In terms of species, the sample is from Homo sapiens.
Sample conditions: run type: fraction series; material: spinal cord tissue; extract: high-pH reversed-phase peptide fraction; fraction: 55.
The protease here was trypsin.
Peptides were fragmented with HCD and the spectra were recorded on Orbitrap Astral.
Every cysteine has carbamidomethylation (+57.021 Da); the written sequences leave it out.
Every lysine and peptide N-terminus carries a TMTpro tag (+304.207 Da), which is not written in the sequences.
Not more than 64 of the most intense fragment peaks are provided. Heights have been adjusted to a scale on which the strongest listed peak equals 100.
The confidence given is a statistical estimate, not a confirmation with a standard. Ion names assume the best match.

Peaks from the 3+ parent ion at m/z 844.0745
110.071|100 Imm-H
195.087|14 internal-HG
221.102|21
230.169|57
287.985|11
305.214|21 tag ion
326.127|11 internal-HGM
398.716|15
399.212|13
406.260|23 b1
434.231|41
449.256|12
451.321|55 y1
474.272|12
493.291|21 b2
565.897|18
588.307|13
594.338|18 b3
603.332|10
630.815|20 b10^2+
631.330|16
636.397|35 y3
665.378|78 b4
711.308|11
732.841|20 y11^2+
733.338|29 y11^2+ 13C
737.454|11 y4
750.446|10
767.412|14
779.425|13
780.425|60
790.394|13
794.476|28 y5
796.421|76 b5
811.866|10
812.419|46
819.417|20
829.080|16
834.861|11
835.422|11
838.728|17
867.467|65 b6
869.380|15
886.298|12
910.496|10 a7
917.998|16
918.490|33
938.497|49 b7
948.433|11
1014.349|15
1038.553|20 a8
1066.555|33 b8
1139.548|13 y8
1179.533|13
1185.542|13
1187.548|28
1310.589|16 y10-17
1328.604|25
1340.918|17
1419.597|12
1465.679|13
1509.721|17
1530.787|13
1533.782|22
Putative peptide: TSTAMAAQHGMDDDGTGQK
Assignment confidence: 0.99
Modified residues: only the fixed ones
Cleavages seen: 14 of 18
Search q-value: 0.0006
Species: Homo sapiens
Measured neutral mass: 2529.202 Da
Peptide ends: one end was not made by the enzyme